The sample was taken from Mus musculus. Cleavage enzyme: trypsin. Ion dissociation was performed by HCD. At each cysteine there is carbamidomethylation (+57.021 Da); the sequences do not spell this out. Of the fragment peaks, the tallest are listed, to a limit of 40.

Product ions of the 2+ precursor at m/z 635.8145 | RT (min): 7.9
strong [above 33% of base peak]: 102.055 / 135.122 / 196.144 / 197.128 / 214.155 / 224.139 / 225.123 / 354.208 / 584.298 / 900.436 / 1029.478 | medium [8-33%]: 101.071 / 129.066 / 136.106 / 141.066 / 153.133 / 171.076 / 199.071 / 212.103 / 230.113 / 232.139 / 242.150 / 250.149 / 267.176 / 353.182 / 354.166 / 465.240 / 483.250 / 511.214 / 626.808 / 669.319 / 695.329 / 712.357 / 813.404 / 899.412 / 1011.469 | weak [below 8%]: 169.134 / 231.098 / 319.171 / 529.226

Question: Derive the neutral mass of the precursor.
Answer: (m/z − 1.00728) × 2 = 1269.614 Da.

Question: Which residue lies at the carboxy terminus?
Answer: Lysine, i.e. K.

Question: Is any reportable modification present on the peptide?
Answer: Yes - a heavy SILAC label on K11.

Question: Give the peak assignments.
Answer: [(214.155, "a2"), (135.122, "y1-H2O"), (102.055, "imm. E"), (900.436, "y8"), (224.139, "b2-H2O"), (354.208, "y3"), (584.298, "y5"), (1029.478, "y9"), (225.123, "b2-NH3"), (813.404, "y7"), (153.133, "y1"), (626.808, "precursor-H2O++"), (483.250, "y4"), (353.182, "b3-H2O"), (354.166, "b3-NH3"), (712.357, "y6"), (267.176, "y2"), (101.071, "a1"), (695.329, "y6-NH3"), (242.150, "b2"), (230.113, "internal-TQ"), (1011.469, "y9-H2O"), (899.412, "b8-H2O"), (136.106, "y1-NH3"), (465.240, "y4-H2O"), (250.149, "y2-NH3"), (669.319, "b6-H2O"), (212.103, "internal-TQ-H2O"), (231.098, "internal-TE")]

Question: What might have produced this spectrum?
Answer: QLESTQTESNK(+6.02)
Match confidence: 99%

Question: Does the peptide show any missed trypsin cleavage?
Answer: No, none.

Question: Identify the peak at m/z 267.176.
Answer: Peak m/z 267.176 -> y2: the last 2 residues (NK), charge 1+.